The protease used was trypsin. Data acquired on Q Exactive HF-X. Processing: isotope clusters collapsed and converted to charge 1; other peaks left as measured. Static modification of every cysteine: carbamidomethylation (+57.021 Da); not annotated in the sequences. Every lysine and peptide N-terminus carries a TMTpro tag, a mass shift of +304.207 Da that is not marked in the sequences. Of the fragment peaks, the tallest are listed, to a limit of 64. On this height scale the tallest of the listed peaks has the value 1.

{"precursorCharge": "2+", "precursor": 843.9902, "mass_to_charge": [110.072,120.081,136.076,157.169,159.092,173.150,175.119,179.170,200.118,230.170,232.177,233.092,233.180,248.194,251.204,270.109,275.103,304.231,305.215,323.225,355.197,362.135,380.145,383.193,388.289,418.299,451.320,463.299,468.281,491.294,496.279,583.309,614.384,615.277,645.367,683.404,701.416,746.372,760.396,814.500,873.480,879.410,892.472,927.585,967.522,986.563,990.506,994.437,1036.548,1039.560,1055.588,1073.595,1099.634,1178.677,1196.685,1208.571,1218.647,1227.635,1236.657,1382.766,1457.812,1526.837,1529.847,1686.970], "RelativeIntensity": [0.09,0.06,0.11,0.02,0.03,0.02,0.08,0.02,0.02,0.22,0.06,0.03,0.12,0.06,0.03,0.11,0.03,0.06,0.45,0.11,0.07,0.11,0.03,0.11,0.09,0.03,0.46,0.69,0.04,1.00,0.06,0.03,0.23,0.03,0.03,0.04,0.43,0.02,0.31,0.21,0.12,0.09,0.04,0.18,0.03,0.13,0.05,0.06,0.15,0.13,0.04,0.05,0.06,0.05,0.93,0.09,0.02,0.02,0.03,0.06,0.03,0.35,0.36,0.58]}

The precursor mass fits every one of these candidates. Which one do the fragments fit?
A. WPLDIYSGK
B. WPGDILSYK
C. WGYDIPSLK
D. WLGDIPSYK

Chosen: B (WPGDILSYK).

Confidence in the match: very strong, 99%
Peaks accounted for:
  491.29 b1
  1196.69 y8
  463.30 a1
  1686.97 precursor
  451.32 y1
  305.22 whole tag
  701.42 y3
  760.40 b4
  614.38 y2
  814.50 y4
  927.59 y5
  986.56 b6
  873.48 b5
  270.11 internal PGD
  136.08 Imm-Y
  383.19 internal PGDI
  1099.63 y7
  496.28 internal PGDIL
  1073.60 b7
  1178.68 y8-H2O
  683.40 y3-H2O
  1055.59 b7-H2O
  1236.66 b8
  645.37 b3
  159.09 Imm-W
  583.31 internal PGDILS
  1218.65 b8-H2O